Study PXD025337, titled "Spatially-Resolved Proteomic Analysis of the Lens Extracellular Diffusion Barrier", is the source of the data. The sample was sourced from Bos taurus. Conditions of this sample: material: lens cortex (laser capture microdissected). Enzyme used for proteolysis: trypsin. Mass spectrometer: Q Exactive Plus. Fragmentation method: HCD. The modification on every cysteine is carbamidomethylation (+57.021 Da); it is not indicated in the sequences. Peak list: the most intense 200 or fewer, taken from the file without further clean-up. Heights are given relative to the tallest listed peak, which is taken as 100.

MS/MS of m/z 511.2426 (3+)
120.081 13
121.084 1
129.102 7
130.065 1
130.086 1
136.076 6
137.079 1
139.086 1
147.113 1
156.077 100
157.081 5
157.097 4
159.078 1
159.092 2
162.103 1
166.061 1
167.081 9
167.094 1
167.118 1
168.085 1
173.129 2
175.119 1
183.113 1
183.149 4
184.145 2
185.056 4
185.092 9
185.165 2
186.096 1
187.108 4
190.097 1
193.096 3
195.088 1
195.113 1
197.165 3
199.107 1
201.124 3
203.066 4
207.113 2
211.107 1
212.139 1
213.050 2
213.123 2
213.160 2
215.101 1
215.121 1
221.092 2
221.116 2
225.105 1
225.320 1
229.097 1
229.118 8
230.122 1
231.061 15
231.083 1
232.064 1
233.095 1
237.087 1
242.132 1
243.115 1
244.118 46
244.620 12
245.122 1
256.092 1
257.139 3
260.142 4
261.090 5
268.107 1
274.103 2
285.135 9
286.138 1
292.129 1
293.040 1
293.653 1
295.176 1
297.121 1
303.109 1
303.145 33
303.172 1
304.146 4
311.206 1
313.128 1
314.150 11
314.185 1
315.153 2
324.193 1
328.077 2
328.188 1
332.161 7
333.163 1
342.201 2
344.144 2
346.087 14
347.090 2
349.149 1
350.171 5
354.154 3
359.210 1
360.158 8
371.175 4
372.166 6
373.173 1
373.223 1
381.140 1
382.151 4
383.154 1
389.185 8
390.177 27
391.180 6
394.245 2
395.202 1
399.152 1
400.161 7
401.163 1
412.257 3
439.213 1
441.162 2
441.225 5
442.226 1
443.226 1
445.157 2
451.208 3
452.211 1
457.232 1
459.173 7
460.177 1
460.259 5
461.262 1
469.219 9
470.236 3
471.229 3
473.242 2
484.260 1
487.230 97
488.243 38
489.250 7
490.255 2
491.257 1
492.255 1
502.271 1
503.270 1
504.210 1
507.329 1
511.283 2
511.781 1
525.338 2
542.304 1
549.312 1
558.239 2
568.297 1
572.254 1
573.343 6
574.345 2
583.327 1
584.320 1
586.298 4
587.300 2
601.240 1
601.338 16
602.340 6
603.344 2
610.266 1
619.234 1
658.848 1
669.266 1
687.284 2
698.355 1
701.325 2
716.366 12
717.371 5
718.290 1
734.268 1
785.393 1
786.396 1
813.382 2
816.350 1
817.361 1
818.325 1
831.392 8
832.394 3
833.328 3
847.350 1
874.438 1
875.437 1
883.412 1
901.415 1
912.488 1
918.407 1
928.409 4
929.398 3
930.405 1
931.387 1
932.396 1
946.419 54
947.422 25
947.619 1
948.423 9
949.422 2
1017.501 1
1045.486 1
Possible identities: {"KMEVIDDDVPSFH": "99%"}
Modifications: none
Mass error: +2.3 ppm
Backbone bonds with an ion: 10 of 12
Residues the ladder does not order: K1-M2, V4-I5
Peaks accounted for: y1 (156.077); y4 (487.230); b8 (946.419); y4 2+ (244.118); y2 (303.145); y3 (390.177); b8 iso1 (947.422); b5 (601.338); int DD (231.061); int DDD (346.087); imm F (120.081); y4 2+ iso1 (244.620); b6 (716.366); int PSF-H2O (314.150); int PS-H2O (167.081); int PS (185.092); y2-H2O (285.135); b8 iso2 (948.423); y4-H2O (469.219); b7 (831.392); int EV (229.118); b3 (389.185); int MEV (360.158); int IDDD (459.173); int PSF (332.161); a5 (573.343); y3 iso1 (391.180); y3-H2O (372.166); b5 iso1 (602.340); y1 iso1 (157.081); int ME (261.090); b6-NH3 2+ (350.171); b6 iso1 (717.371); b2 (260.142); int PS-CO (157.097); int DD-CO (203.066); b8-H2O (928.409); y2 iso1 (304.146); b3-H2O (371.175); int DV-CO (187.108); y5 (586.298); int EV-CO (201.124); b8-NH3 (929.398); b7 iso1 (832.394); b4-NH3 (471.229); int PSF-H2O iso1 (315.153); int IDD (344.144); y6 (701.325); int EVI (342.201); int VI-CO (185.165); int VI (213.160); b8 iso3 (949.422); y5 iso1 (587.300); a5 iso1 (574.345); b5 iso2 (603.344); b7-H2O (813.382); int DDDV (445.157); int MEVI (473.242); int DDD iso1 (347.090); y4 2+ iso2 (245.122); b9 (1045.486); y7 (816.350); imm F iso1 (121.084); y8 iso1 (932.396); y8 (931.387); b5-H2O (583.327); int IDDD iso1 (460.177); int PSF iso1 (333.163); int PS-H2O iso1 (168.085); y3-H2O iso1 (373.173); b2-H2O (242.132); int EV iso1 (230.122); y2-H2O iso1 (286.138); b6-H2O (698.355); int EV-H2O (211.107); y5 2+ (293.653); int VID (328.188); y7 iso1 (817.361); int DD iso1 (232.064); b2-NH3 (243.115); int DV (215.101); int EVI-H2O (324.193); int ME-CO (233.095); int EVID (457.232); int PS iso1 (186.096); b8-NH3 iso1 (930.405)